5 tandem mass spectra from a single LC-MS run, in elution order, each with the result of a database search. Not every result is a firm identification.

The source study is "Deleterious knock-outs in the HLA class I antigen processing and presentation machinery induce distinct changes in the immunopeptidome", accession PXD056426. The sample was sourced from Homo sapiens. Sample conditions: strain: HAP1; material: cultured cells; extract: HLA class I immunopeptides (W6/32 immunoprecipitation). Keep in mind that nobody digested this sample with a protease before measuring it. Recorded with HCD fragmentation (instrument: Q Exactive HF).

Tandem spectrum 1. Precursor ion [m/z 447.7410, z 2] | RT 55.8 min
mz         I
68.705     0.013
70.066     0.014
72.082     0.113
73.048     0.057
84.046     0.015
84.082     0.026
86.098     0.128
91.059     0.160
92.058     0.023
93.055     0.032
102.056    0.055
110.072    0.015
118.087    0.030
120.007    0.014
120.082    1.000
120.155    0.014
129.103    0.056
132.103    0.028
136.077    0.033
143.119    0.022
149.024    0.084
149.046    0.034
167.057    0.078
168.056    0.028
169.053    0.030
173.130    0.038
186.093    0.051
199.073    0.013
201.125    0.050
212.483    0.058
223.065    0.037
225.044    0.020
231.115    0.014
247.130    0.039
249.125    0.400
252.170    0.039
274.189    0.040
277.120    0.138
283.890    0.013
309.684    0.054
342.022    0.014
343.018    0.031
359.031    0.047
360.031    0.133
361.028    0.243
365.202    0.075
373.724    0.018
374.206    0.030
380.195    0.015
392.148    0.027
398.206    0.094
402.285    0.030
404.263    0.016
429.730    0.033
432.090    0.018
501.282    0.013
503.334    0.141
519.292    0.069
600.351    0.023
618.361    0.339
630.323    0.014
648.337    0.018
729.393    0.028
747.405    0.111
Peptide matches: no peptide assigned
Neutral mass: 893.467 Da

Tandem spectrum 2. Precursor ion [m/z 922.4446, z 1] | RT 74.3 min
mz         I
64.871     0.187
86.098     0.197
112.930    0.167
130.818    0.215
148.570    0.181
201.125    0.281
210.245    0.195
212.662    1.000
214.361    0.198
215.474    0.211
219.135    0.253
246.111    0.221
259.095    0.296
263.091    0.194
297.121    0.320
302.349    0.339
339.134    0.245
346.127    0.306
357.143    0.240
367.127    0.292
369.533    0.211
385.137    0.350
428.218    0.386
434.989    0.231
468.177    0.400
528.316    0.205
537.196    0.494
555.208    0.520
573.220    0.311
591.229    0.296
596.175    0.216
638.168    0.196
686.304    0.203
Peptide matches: {"EESGTSISL": "fairly high"}
Protein: Adrenocortical dysplasia protein homolog (ACD, Q96AP0); Neutral mass: 921.437 Da
Assigned peaks: 86.10 = L/I immonium, 201.13 = y2-18, 219.14 = y2, 246.11 = internal SGT, 259.10 = b2, 346.13 = b3, 385.14 = b4-18, 573.22 = b6-18, 591.23 = b6, 686.30 = b7-18

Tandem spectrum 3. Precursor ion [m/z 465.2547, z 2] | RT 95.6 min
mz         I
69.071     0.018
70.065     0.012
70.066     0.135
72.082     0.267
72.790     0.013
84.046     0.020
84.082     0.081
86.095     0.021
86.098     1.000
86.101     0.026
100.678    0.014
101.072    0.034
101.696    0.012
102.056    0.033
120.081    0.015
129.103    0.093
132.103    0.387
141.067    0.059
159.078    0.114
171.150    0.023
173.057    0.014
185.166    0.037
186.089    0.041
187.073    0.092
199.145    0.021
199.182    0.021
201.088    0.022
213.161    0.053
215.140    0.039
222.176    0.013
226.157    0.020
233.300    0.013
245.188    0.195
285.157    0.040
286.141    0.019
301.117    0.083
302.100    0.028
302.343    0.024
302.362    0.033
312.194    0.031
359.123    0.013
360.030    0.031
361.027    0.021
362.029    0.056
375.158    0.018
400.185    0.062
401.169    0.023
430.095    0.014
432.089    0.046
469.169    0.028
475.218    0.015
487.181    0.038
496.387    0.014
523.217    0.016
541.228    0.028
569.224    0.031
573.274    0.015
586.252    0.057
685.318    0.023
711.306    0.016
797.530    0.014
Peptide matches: {"GEDGQVVLI": "fairly high"}
Protein: DNA-directed RNA polymerase III subunit RPC4 (POLR3D, P05423); Neutral mass: 928.495 Da
Assigned peaks: 72.08 = V immonium, 84.05 = E-18 immonium, 86.10 = L/I immonium, 101.07 = Q immonium, 102.06 = E immonium, 132.10 = y1, 159.08 = a2, 171.15 = internal VV-28, 173.06 = internal DG, 185.17 = internal VL-28, 186.09 = internal GQ, 187.07 = b2, 199.15 = internal VV, 213.16 = internal VL, 245.19 = y2, 285.16 = internal GQV, 301.12 = internal DGQ, 302.10 = b3, 359.12 = b4, 400.19 = internal DGQV, 469.17 = b5-18, 487.18 = b5, 569.22 = b6-17, 586.25 = b6, 685.32 = b7

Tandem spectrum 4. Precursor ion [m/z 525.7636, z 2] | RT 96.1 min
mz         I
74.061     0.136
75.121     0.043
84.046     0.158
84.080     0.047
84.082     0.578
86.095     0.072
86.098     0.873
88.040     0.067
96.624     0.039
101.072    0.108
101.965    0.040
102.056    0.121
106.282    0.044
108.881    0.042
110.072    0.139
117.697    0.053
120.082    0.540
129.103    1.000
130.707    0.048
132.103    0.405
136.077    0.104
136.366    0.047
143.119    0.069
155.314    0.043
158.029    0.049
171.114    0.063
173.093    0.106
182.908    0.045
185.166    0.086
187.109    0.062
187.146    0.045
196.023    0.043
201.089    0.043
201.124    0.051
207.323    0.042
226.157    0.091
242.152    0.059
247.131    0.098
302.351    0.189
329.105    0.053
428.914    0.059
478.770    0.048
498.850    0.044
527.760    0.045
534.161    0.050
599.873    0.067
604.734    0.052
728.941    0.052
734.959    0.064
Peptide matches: unidentified
Neutral mass: 1049.513 Da

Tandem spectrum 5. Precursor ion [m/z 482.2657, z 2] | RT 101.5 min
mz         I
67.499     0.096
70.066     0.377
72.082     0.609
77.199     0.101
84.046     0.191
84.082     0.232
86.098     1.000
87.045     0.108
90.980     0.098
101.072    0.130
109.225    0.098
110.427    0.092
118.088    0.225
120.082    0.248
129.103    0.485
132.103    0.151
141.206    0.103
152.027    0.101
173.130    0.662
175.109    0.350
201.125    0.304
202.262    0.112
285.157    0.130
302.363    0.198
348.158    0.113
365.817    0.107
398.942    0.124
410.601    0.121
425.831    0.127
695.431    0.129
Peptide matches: unknown
Neutral mass: 962.517 Da